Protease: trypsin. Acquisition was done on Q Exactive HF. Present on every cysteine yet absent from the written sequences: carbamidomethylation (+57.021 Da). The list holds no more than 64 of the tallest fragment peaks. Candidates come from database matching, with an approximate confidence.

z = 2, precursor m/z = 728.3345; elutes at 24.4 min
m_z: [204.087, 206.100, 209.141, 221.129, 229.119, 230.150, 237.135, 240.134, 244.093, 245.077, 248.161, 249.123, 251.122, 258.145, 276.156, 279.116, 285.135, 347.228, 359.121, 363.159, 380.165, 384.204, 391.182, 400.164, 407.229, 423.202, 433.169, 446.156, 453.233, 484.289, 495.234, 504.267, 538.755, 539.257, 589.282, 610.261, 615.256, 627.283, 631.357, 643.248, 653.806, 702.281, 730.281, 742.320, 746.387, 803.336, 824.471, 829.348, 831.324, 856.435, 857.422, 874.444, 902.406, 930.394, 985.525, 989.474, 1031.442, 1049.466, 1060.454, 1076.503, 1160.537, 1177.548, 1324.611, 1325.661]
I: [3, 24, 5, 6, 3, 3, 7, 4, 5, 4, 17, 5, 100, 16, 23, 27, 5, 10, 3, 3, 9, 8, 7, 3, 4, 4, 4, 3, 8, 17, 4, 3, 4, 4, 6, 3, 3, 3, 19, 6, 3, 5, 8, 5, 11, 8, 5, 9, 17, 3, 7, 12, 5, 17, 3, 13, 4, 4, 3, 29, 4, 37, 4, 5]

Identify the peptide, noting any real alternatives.
MFTSDQDFHVTK (99%)

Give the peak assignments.
248.161 [y2 +TK]; 347.228 [y3 +V]; 484.289 [y4 +H]; 631.357 [y5 +F]; 746.387 [y6 +D]; 874.444 [y7 +Q]; 989.474 [y8 +D]; 495.234 [y8++]; 1076.503 [y9 +S]; 538.755 [y9++]; 1177.548 [y10 +T]; 589.282 [y10++]; 1324.611 [y11 +F]; 279.116 [b2 +MF]; 380.165 [b3 +T]; 230.150 [y2-H2O]; 856.435 [y7-H2O]; 857.422 [y7-NH3]; 653.806 [y11-H2O++]; 251.122 [a2]; 209.141 [HV-CO internal]; 221.129 [FT-CO internal]; 237.135 [HV internal]; 244.093 [DQ internal]; 249.123 [FT internal]; 285.135 [FH internal]; 359.121 [DQD internal]; 384.204 [FHV internal]; 400.164 [DFH internal]; 539.257 [y9++ isotope]

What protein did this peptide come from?
Alaserpin isoform X2 (LOC113511617, A0A6J1WJX6), residues 199 to 210; number of other genes with the same peptide: 1.

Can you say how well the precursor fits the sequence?
We calculate m/z 728.3323, so the error is +3.0 ppm.

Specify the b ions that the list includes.
b2 and b3.

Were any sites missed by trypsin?
Zero.